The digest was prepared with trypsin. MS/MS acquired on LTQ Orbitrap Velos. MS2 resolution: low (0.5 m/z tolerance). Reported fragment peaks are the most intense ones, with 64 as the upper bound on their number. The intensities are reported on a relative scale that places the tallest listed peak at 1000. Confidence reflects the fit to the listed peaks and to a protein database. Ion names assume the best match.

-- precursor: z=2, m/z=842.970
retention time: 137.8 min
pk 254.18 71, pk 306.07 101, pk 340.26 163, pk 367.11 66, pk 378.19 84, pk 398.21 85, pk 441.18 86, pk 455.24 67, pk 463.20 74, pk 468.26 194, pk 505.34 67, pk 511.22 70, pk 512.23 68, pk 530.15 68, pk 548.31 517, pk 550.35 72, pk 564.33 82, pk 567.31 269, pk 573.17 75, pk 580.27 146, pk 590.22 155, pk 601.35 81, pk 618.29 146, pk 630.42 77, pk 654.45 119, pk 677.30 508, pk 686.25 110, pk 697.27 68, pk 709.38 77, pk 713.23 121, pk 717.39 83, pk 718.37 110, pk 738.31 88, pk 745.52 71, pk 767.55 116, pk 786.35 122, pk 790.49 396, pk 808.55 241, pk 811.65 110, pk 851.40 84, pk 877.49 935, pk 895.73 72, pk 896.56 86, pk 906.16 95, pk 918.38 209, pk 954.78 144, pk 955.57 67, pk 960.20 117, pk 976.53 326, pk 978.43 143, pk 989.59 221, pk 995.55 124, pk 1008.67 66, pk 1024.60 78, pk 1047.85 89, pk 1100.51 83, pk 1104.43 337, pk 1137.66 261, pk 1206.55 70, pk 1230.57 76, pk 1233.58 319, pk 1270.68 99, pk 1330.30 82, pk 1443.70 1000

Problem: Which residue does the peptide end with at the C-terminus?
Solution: It is arginine (R).

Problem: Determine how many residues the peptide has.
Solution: Its length is 14 residues.

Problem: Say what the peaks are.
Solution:
548.31	y4
677.30	y5
790.49	y6
877.49	y7
976.53	y8
1104.43	y9
1233.58	y10
1443.70	y12
786.35	y13(2+)
709.38	b6
808.55	b7
895.73	b8
1008.67	b9
1137.66	b10
530.15	y4-H2O
564.33	b5-NH3

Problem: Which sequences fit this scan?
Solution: LKPLEQVSLEPFER 99%

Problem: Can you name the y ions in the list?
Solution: y4, y5, y6, y7, y8, y9, y10, y12 and y13.

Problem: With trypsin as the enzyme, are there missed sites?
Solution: It has none.